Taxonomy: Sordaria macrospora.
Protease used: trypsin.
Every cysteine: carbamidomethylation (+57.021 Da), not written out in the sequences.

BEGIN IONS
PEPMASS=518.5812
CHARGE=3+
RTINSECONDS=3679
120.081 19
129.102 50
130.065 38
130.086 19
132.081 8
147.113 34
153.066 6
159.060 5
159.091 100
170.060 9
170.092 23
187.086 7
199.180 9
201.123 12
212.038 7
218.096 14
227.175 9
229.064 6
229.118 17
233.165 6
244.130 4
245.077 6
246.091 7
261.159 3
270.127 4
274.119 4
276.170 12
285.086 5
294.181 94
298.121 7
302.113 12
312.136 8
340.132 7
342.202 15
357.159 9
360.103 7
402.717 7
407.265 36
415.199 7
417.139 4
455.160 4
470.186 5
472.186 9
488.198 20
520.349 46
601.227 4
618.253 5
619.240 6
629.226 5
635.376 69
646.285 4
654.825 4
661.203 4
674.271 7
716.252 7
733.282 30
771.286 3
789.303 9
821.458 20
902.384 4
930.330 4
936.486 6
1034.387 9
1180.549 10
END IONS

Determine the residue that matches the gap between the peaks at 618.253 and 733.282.
The step is 115.029; aspartate (D) has residue mass 115.027 and matches it.

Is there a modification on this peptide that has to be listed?
No, there is none to report.

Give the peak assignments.
147.113 y1 +K, 294.181 y2 +F, 407.265 y3 +I, 520.349 y4 +L, 635.376 y5 +D, 821.458 y6 +W, 936.486 y7 +D, 1180.549 y9 +DE, 654.825 y10 2+ +K, 246.091 b2 +NM, 618.253 b5 +KDE, 733.282 b6 +D, 1034.387 b8 +WD, 129.102 y1-H2O, 130.086 y1-NH3, 276.170 y2-H2O, 402.717 y6-NH3 2+, 229.064 b2-NH3, 357.159 b3-NH3, 472.186 b4-NH3, 601.227 b5-NH3, 716.252 b6-NH3, 218.096 a2, 199.180 int. LI-CO, 201.123 int. DL-CO, 227.175 int. LI, 229.118 int. DL, 233.165 int. IF-CO, 244.130 int. KD, 245.077 int. DE, 261.159 int. IF, 274.119 int. DW-CO, 302.113 int. DW, 342.202 int. DLI, 360.103 int. DED, 415.199 int. WDL, 417.139 int. DWD, 488.198 int. KDED, 120.081 immonium F, 159.091 immonium W

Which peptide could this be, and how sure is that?
NMKDEDWDLIFK (confidence 0.99)